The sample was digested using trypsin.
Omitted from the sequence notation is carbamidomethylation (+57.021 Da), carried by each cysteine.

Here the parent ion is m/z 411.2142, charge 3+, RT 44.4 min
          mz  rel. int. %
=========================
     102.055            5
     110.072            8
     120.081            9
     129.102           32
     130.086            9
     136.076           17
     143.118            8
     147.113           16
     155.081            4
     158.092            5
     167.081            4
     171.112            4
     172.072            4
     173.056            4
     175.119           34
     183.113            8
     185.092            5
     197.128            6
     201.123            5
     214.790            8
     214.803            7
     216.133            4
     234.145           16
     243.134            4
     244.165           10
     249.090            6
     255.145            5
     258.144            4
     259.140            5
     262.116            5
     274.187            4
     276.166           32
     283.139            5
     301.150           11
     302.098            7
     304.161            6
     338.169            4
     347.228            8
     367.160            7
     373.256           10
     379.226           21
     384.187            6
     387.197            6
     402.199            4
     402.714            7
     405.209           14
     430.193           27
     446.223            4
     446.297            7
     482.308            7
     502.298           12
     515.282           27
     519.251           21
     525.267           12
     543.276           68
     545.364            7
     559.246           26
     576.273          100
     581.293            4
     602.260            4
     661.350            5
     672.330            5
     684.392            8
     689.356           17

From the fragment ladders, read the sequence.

With m/z 411.2142 and charge 3+, the precursor has a neutral mass of 1230.621 Da.

y series read C-terminus first; origin at water plus a proton (19.018):
y1 175.119: +156.101 = R
y2 276.166: +101.047 = T
y3 405.209: +129.043 = E
y4 519.251: +114.042 = N
y5 576.273: +57.022 = G
y6 689.356: +113.083 = L/I
From the final y ion to the full peptide (MH+): 542.27 = an unread stretch

b series, read from the N-terminus, beginning at a proton (1.007):
b(n) 301.150: +300.143 = an unread stretch
b(n) 430.193: +129.043 = E
b(n) 543.276: +113.083 = L/I

Partial sequence: <gap 300.143>ELLGNETR. Mass does not tell L from I, so L stands for either.

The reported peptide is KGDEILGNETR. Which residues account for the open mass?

Gap 300.143 -> KGD (300.143)
Its calculated mass is 1230.620 Da, and the precursor gives 1230.621.

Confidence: 99%
Assignments:
- y1, 175.119
- y2, 276.166
- y3, 405.209
- y4, 519.251
- y5, 576.273
- y6, 689.356
- b3, 301.150
- b4, 430.193
- b5, 543.276
- y1-NH3, 158.092
- y2-NH3, 259.140
- y3-H2O, 387.197
- y5-NH3, 559.246
- y6-NH3, 672.330
- b3-H2O, 283.139
- b5-H2O, 525.267
- a4, 402.199
- a5, 515.282
- internal LG-CO, 143.118
- internal LG, 171.112
- internal GN, 172.072
- internal GD, 173.056
- internal EI, 243.134
- internal GDE, 302.098
- Imm-E, 102.055